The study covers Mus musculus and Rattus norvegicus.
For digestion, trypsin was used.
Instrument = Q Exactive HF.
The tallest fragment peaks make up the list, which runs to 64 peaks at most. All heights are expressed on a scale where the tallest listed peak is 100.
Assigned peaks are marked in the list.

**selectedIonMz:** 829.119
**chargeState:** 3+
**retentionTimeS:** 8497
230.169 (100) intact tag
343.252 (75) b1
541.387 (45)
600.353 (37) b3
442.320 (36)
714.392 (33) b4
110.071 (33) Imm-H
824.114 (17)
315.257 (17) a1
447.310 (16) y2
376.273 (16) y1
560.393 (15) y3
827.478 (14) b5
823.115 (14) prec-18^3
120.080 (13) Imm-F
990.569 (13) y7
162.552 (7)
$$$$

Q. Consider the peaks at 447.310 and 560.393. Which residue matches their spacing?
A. Gap 113.083: leucine or isoleucine (L/I), residue mass 113.084.

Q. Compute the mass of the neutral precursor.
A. From (m/z − 1.00728) × 3 we get 2484.335 Da.

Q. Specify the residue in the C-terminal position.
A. Lysine, symbol K.

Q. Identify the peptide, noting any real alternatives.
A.
1. (tmt)-LQENLQQFQHSTNQLAK(tmt) (very high, 99%)

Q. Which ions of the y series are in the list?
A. y1, y2, y3 and y7.

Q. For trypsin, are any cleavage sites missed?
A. No site was missed.